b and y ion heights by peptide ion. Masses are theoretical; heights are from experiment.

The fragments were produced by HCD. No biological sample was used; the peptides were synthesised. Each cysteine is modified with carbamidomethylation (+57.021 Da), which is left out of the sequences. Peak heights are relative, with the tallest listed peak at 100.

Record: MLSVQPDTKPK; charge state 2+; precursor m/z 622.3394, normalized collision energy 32
147.113  2 (y1+)
244.166  22 (y2+)
245.132  41 (b2+)
332.164  26 (b3+)
343.198  2 (y6++)
372.261  6 (y3+)
407.227  2 (y7++)
431.232  4 (b4+)
456.761  2 (y8++)
473.308  21 (y4+)
500.277  11 (y9++)
556.819  8 (y10++)
559.291  4 (b5+)
588.335  4 (y5+)
685.388  100 (y6+)
813.446  15 (y7+)
912.515  14 (y8+)
999.547  52 (y9+)
1112.631  6 (y10+)

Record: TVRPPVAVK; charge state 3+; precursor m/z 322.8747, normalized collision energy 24
147.113  32 (y1+)
179.116  4 (b3++)
201.123  6 (b2+)
227.642  16 (b4++)
246.181  12 (y2+)
257.173  2 (y5++)
276.169  8 (b5++)
305.700  3 (y6++)
317.218  33 (y3+)
325.703  2 (b6++)
357.224  12 (b3+)
383.750  100 (y7++)
416.287  10 (y4+)
433.285  95 (y8++)
454.277  16 (b4+)
513.340  7 (y5+)
610.392  7 (y6+)
650.398  3 (b6+)
721.436  6 (b7+)

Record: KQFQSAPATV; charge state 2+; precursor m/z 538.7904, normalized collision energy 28
118.086  37 (y1+)
219.134  100 (y2+)
257.161  6 (b2+)
290.171  3 (y3+)
310.164  1 (b5++)
345.682  4 (b6++)
387.224  60 (y4+)
394.208  6 (b7++)
429.727  2 (b8++)
480.251  3 (b9++)
532.288  6 (b4+)
619.320  6 (b5+)
673.352  27 (y7+)
690.357  65 (b6+)
787.410  2 (b7+)
858.447  25 (b8+)
959.495  5 (b9+)